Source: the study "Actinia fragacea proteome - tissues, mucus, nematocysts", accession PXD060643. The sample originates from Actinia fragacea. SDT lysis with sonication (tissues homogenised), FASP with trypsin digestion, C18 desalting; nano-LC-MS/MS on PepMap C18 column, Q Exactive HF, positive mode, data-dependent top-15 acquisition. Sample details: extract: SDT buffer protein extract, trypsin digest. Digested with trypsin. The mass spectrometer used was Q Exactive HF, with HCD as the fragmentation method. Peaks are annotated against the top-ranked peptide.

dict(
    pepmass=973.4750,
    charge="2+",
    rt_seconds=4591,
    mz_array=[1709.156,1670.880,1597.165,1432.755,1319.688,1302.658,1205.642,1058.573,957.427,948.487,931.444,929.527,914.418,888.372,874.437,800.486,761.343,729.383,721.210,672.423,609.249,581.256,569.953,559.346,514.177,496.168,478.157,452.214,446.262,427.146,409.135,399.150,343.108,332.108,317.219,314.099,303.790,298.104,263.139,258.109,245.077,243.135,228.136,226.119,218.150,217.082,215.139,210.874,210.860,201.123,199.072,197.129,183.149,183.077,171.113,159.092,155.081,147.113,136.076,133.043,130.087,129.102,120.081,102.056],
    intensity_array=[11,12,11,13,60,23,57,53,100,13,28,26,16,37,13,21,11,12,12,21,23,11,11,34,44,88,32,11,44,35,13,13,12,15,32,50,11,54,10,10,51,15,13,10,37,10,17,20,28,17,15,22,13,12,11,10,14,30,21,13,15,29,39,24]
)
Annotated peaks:
147.113 → y1 +K
218.150 → y2 +A
317.219 → y3 +V
446.262 → y4 +E
559.346 → y5 +L
672.423 → y6 +I
800.486 → y7 +Q
929.527 → y8 +E
1058.573 → y9 +E
1205.642 → y10 +F
1319.688 → y11 +N
1432.755 → y12 +L
183.077 → b2 +(pyro)-QA
298.104 → b3 +D
427.146 → b4 +E
514.177 → b5 +S
888.372 → b8 +LNF
129.102 → y1-H2O
130.087 → y1-NH3
201.123 → y2-NH3
1302.658 → y11-NH3
409.135 → b4-H2O
496.168 → b5-H2O
609.249 → b6-H2O
155.081 → a2
399.150 → a4
171.113 → int(VA)
199.072 → int(ES-H2O)
215.139 → int(LE-CO)
217.082 → int(ES)
228.136 → int(LN)
243.135 → int(LE)
245.077 → int(DE)
258.109 → int(EQ)
314.099 → int(DES-H2O)
332.108 → int(DES)
102.056 → imm. E
120.081 → imm. F
Leading candidate: (pyro)-QADESLNFEEQILEVAK
Confidence: 0.99
Matched intensity: 70% | From protein: Talin-2-like (LOC116304195, A0A6P8IU60) | Precursor neutral mass: 1944.935 Da